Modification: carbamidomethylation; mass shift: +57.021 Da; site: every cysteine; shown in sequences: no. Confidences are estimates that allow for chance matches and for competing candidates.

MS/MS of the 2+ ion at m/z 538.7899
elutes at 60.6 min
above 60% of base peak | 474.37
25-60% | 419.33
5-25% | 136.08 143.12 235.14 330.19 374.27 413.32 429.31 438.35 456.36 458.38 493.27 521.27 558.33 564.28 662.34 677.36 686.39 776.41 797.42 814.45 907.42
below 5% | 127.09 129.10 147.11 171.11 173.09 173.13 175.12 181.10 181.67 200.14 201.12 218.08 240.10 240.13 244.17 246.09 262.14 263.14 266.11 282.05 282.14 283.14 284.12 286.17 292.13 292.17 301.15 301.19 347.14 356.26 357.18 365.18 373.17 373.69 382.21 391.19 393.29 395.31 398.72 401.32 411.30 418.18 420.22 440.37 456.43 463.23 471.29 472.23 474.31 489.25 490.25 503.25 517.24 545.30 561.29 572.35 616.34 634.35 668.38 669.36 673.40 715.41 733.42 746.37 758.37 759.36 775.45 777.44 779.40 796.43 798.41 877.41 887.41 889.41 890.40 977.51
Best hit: VYQQSGLGPK (prob. 99%)
Molecular formula: C48H77N13O15
Share of listed intensity explained: 15%
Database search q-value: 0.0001
Protein: propanoyl-CoA C-acyltransferase (ltp1, O33332)
Measured neutral mass: 1075.565 Da
Order not shown by the fragments: G6-L7
Assignments:
m/z 129.10: y1-H2O
m/z 136.08: Y immonium
m/z 147.11: y1
m/z 235.14: a2
m/z 244.17: y2
m/z 263.14: b2
m/z 301.19: y3
m/z 398.72: y8-H2O 2+
m/z 471.29: y5
m/z 558.33: y6
m/z 668.38: y7-H2O
m/z 669.36: y7-NH3
m/z 686.39: y7
m/z 796.43: y8-H2O
m/z 797.42: y8-NH3
m/z 814.45: y8
m/z 977.51: y9

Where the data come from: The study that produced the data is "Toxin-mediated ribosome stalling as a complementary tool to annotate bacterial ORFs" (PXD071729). Origin (species): Mycobacterium tuberculosis H37Rv. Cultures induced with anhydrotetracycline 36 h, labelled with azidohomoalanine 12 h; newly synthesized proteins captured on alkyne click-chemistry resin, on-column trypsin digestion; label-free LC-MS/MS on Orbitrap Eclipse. Digestion protease: trypsin. Analysis was carried out on Orbitrap Eclipse.